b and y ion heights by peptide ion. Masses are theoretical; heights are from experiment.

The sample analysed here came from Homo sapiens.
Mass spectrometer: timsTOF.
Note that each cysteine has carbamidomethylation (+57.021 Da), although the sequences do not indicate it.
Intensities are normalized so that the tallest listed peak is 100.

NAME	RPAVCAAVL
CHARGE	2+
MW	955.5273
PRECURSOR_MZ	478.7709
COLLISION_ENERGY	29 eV
         mass abundance (%)    Annotation
-----------------------------------------
       325.20            16            b3
       424.27            22            b4
       584.30             9            b5
       655.33            28            b6
       726.37           100            b7
       825.44            35            b8
$$$$

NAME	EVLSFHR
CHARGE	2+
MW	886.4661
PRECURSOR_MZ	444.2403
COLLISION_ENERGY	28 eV
         mass abundance (%)    Annotation
-----------------------------------------
       312.18            39            y2
       459.25            23            y3
       546.28            60            y4
       576.30            15            b5
       659.36           100            y5
       758.43            19            y6
$$$$

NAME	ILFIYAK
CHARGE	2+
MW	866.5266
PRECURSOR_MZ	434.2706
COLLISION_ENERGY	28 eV
         mass abundance (%)    Annotation
-----------------------------------------
       374.24            55            b3
       381.21            70            y3
       494.30           100            y4
       641.37            56            y5
       650.39            65            b5
       754.45            97            y6
$$$$

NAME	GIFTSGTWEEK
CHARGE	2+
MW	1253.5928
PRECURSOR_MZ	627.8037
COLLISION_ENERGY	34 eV
         mass abundance (%)    Annotation
-----------------------------------------
       318.18           100            b3
       419.23            56            b4
       506.26            39            b5
       591.28            39            y4
       692.33            39            y5
       749.35            71            y6
       836.38            94            y7
       937.43            99            y8
      1084.49            54            y9
$$$$

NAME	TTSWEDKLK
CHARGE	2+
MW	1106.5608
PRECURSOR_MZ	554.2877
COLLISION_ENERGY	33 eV
         mass abundance (%)    Annotation
-----------------------------------------
       203.10            85            b2
       260.20            81            y2
       503.32            69            y4
       632.36            32            y5
       818.44            90            y6
       905.47           100            y7
      1006.52            33            y8
$$$$

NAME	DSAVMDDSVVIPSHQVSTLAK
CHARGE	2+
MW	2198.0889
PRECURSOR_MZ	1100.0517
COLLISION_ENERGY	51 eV
         mass abundance (%)    Annotation
-----------------------------------------
       274.10           100            b3
       331.23            77            y3
       373.17            49            b4
       432.28            79            y4
       504.21            79            b5
       519.31            44            y5
       618.38            33            y6
       746.44            36            y7
       821.30            69            b8
      1067.58            79           y10
      1180.67            53           y11
      1279.74            51           y12
$$$$